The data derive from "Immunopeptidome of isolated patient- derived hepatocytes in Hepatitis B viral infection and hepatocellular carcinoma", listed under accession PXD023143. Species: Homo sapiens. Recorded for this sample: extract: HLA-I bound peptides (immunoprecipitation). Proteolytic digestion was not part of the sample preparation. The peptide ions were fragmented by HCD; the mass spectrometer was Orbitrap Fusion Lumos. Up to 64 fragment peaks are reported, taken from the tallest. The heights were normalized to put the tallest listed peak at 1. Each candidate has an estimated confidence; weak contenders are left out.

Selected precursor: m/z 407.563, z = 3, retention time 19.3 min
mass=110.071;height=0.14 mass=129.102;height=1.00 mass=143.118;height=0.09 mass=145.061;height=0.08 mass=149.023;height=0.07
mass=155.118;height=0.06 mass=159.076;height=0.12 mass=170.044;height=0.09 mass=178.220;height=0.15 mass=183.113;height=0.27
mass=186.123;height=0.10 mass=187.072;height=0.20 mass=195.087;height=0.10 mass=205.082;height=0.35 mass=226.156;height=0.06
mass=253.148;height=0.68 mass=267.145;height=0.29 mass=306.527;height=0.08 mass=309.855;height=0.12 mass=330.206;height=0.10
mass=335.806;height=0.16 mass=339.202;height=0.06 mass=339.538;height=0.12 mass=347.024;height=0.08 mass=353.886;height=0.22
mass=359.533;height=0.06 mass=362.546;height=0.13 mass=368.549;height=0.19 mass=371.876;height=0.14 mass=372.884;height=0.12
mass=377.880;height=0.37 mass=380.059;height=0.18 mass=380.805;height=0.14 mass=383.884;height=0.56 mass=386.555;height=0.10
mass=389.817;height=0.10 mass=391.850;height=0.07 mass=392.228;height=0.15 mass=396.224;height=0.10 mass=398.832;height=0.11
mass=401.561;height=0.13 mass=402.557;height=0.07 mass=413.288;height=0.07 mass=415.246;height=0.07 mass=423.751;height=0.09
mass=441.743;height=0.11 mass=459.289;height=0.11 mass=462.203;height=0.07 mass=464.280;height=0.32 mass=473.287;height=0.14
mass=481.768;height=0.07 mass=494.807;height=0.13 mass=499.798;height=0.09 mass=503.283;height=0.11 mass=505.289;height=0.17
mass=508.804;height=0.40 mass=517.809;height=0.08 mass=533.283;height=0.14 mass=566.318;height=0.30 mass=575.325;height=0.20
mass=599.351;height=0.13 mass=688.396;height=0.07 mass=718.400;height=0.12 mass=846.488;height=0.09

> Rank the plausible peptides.
(pyro)-QVKGHGKKVADA
Certainty: secure

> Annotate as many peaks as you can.
| m/z | ion |
|---|---|
| 205.08 | y2 |
| 503.28 | y5 |
| 688.40 | y7 |
| 441.74 | y9++ |
| 339.20 | b3 |
| 396.22 | b4 |
| 533.28 | b5 |
| 267.15 | b5++ |
| 718.40 | b7 |
| 846.49 | b8 |
| 423.75 | b8++ |
| 473.29 | b9++ |
| 508.80 | b10++ |
| 566.32 | b11++ |
| 187.07 | y2-H2O |
| 464.28 | b9-H2O++ |
| 499.80 | b10-H2O++ |
| 183.11 | a2 |
| 505.29 | a5 |
| 401.56 | precursor-H2O+++ |
| 413.29 | int GKKV |
| 110.07 | imm H |

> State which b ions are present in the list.
b3, b4, b5, b7, b8, b9, b10 and b11.

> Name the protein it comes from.
Hemoglobin subunit alpha (HBA1, P69905), residues 55 to 66.

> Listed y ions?
y2, y5, y7 and y9.

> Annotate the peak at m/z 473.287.
m/z 473.287: b9++, the first 9 residues (QVKGHGKKV), charge 2+.